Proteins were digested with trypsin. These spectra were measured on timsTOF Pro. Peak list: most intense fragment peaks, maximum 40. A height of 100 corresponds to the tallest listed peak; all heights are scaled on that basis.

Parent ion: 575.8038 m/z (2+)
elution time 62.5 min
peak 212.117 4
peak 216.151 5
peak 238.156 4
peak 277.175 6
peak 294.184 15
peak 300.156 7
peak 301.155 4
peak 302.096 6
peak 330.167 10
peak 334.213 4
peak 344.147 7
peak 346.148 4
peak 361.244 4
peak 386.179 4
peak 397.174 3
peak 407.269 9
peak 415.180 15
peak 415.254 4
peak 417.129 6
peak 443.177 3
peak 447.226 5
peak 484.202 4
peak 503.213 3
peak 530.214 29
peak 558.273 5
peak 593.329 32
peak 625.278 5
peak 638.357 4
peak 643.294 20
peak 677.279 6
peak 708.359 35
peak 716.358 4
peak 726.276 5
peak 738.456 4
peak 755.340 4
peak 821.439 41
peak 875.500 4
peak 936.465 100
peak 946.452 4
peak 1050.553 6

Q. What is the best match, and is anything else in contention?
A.
- TLDIDGEIFK [99%]

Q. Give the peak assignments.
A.
- y2, 294.184
- y3, 407.269
- y5, 593.329
- y6, 708.359
- y7, 821.439
- y8, 936.465
- b3, 330.167
- b5, 558.273
- GEI internal, 300.156
- DGE internal, 302.096
- DID internal, 344.147
- IDGE internal, 415.180
- GEIF internal, 447.226

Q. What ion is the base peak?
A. Assignment for m/z 936.465: y8, i.e. the last 8 residues (DIDGEIFK), charge 1+.

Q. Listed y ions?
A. y2, y3, y5, y6, y7 and y8.